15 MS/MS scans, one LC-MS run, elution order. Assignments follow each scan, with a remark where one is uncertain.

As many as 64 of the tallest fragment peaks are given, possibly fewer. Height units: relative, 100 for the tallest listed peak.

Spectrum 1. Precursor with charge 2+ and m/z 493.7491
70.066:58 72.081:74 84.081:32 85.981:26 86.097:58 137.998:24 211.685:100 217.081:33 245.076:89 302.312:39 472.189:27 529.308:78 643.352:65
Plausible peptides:
1. DEVNPSLGR (confidence 0.85)
2. other (confidence 0.15)
Modifications: none
Formula: C40H67N13O16
Theoretical neutral mass: 985.4829 Da
Backbone bonds with an ion: 3 of 8
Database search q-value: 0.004
Annotated peaks: 70.066 imm(P), 72.081 imm(V), 86.097 imm(L/I), 217.081 a2, 245.076 b2, 529.308 y5, 643.352 y6

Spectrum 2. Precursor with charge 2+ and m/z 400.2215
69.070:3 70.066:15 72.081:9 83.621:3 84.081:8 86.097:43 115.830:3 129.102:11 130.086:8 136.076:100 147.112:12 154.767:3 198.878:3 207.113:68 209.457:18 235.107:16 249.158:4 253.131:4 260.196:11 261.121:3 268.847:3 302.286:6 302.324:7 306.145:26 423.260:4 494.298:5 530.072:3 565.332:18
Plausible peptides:
1. AYAAYLK (confidence 0.80)
2. other (confidence 0.20)
Annotated peaks: 84.081 imm(K-NH3), 86.097 imm(L/I), 129.102 y1-H2O, 130.086 y1-NH3, 136.076 imm(Y), 147.112 y1, 207.113 a2, 235.107 b2, 260.196 y2, 306.145 b3, 423.260 y3, 494.298 y4, 565.332 y5

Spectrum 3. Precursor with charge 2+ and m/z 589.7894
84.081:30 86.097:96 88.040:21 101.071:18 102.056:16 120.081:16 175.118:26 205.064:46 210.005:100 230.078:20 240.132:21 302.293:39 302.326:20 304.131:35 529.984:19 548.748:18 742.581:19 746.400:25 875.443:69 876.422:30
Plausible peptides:
1. M(ox)GVELTVEER (confidence 0.75)
2. other (confidence 0.25)
Annotated peaks: 86.097 imm(L/I), 102.056 imm(E), 175.118 y1, 205.064 b2, 240.132 b3-CH4SO, 304.131 b3, 746.400 y6, 875.443 y7

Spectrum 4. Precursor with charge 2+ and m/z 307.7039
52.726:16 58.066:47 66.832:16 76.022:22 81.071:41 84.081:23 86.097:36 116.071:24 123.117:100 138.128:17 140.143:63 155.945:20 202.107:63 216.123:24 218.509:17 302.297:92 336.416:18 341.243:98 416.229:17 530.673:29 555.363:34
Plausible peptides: unknown

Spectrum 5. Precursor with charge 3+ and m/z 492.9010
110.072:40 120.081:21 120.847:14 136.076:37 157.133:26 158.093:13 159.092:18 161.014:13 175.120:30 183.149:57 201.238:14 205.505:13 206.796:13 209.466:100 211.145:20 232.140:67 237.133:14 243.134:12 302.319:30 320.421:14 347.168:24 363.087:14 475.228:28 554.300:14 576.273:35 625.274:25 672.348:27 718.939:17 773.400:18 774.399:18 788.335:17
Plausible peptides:
1. SDWHVYLTQDGR (confidence 0.99)
Modifications: none
Formula: C65H93N19O21
Theoretical neutral mass: 1475.6793 Da
Backbone bonds with an ion: 7 of 11
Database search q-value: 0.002
Annotated peaks: 110.072 imm(H), 136.076 imm(Y), 158.093 y1-NH3, 159.092 imm(W), 175.120 y1, 232.140 y2, 237.133 internal-HV, 347.168 y3, 475.228 y4, 576.273 y5, 625.274 b5, 788.335 b6

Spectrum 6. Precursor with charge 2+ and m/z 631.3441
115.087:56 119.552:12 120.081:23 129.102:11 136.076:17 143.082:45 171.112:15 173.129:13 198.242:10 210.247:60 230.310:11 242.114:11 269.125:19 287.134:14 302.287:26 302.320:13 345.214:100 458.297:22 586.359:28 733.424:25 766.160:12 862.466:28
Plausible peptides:
1. AAGSIEFGALPTK (confidence 0.99)
Modifications: none
Formula: C57H92N14O18
Theoretical neutral mass: 1260.6714 Da
Backbone bonds with an ion: 7 of 12
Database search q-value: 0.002
Source protein: Uncharacterized protein (G6F51_010322, A0A9P6Y1Y3)
Annotated peaks: 115.087 a2, 120.081 imm(F), 129.102 y1-H2O, 143.082 b2, 269.125 b4-H2O, 287.134 b4, 345.214 y3, 458.297 y4, 586.359 y6, 733.424 y7, 862.466 y8

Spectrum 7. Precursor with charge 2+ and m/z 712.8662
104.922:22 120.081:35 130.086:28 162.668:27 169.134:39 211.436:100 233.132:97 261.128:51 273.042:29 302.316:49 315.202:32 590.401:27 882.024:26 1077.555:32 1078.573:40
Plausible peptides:
1. M(ox)ISPFYNQLPAK (confidence 0.70)
2. other (confidence 0.30)
Annotated peaks: 120.081 imm(F), 130.086 y1-NH3, 233.132 a2, 261.128 b2, 315.202 y3, 1077.555 y9

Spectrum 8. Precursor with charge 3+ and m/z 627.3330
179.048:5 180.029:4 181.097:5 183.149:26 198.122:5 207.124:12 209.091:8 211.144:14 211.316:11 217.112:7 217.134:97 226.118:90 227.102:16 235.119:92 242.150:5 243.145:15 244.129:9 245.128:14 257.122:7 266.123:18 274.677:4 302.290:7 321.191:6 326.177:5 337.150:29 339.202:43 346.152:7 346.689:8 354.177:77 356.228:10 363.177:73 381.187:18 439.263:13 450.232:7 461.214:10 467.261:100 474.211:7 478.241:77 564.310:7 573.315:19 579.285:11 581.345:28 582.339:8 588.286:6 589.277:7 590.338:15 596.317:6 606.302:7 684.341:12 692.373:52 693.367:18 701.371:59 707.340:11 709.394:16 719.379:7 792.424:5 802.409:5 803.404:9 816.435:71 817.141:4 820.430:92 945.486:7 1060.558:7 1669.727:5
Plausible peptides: none found

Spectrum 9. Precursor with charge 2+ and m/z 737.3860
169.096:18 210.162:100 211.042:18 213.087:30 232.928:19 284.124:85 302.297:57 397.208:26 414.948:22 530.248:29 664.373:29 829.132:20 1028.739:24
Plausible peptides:
1. DPAVQADIPAVSYK (confidence 0.80)
2. other (confidence 0.20)
Annotated peaks: 213.087 b2, 284.124 b3, 397.208 y3, 664.373 y6

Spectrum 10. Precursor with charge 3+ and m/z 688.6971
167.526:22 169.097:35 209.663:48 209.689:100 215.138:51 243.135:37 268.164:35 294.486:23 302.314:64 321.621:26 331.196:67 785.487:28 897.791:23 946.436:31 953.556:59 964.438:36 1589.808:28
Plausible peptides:
1. ELVDGHNQAFPAVLEIPSK (confidence 0.90)
Modifications: none
Formula: C93H146N24O29
Theoretical neutral mass: 2063.0688 Da
Backbone bonds with an ion: 5 of 18
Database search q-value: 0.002
Annotated peaks: 169.097 internal-PA, 215.138 a2, 243.135 b2, 268.164 internal-PAV, 331.196 y3, 785.487 y7, 946.436 b9-H2O, 953.556 y9, 964.438 b9

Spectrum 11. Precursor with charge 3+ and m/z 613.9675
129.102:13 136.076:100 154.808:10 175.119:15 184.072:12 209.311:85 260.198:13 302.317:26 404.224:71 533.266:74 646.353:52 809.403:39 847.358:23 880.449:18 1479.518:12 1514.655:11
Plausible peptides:
1. SGLGAGM(ox)AADLAYIEGATR (confidence 0.90)
Modifications: oxidation on M7
Formula: C77H126N22O28S
Theoretical neutral mass: 1838.8833 Da
Backbone bonds with an ion: 6 of 18
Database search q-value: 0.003
Annotated peaks: 136.076 imm(Y), 175.119 y1, 404.224 y4, 533.266 y5, 646.353 y6, 847.358 b10, 880.449 y8

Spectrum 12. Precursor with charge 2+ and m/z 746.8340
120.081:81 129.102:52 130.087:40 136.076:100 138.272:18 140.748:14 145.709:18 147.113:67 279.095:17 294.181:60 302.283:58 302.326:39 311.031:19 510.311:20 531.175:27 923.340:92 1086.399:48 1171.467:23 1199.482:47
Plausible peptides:
1. (ac)-SRDDEYDYLFK (confidence 0.90)
Modifications: acetylation on the N-terminus
Formula: C67H93N15O24
Theoretical neutral mass: 1491.6518 Da
Backbone bonds with an ion: 4 of 10
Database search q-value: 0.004
Annotated peaks: 120.081 imm(F), 129.102 y1-H2O, 130.087 y1-NH3, 136.076 imm(Y), 147.113 y1, 279.095 internal-YD, 294.181 y2, 923.340 b7, 1086.399 b8, 1199.482 b9

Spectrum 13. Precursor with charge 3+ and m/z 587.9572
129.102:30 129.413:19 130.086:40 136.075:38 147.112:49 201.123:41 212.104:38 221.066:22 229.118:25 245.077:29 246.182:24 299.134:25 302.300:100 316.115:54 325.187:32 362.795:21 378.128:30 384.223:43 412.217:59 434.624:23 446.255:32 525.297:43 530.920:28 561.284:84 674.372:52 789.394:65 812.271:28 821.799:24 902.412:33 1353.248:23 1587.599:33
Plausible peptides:
1. SPNIIFDDADLDEAVK (confidence 0.99)
Modifications: none
Formula: C77H120N18O29
Theoretical neutral mass: 1760.8469 Da
Backbone bonds with an ion: 10 of 15
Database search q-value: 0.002
Annotated peaks: 129.102 y1-H2O, 130.086 y1-NH3, 147.112 y1, 201.123 internal-DL-CO, 212.104 internal-PN, 229.118 internal-DL, 245.077 internal-DE, 246.182 y2, 299.134 b3, 316.115 internal-DEA, 325.187 internal-PNI, 378.128 internal-FDD, 384.223 a4, 412.217 b4, 446.255 y4, 525.297 b5, 561.284 y5, 674.372 y6, 789.394 y7, 902.412 b8

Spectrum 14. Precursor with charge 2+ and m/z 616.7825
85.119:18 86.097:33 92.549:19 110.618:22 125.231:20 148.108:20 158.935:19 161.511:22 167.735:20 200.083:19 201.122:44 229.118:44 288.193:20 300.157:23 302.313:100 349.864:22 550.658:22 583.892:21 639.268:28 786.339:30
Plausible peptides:
1. DLAFFYGEDR (confidence 0.80)
2. other (confidence 0.20)
Annotated peaks: 86.097 imm(L/I), 201.122 a2, 229.118 b2, 300.157 b3, 639.268 y5, 786.339 y6

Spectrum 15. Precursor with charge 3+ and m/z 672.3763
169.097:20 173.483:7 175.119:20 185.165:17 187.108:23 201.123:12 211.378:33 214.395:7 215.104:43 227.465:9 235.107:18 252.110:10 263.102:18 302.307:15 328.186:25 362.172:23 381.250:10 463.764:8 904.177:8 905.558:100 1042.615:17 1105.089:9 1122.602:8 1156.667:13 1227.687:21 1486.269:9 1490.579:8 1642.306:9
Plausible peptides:
1. VDLVDFVANHPFLFLIR (confidence 0.90)
Modifications: none
Formula: C98H147N23O23
Theoretical neutral mass: 2014.1040 Da
Backbone bonds with an ion: 7 of 16
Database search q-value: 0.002
Source protein: Serpin-Z4 (PAZ1, P06293)
Annotated peaks: 175.119 y1, 187.108 a2, 215.104 b2, 235.107 internal-DF-CO, 252.110 internal-NH, 263.102 internal-DF, 328.186 b3, 362.172 internal-VDF, 905.558 y7, 1042.615 y8, 1156.667 y9, 1227.687 y10

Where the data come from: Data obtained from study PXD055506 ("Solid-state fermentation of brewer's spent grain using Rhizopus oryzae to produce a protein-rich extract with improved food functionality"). The study covers Hordeum vulgare and Rhizopus arrhizus. Brewer's spent grain, a brewing side stream, was fermented in solid state with the edible fungus Rhizopus oryzae to make a protein-rich extract for food use. Proteomics characterised the protein composition of raw and fermented spent grain and of protein extracts made from fermented and non-fermented grain, including different fermentation times. The sample: treatment: solid-state fermentation with Rhizopus oryzae; material: brewer's spent grain. Protease: trypsin. Instrument and fragmentation method: Q Exactive HF, HCD.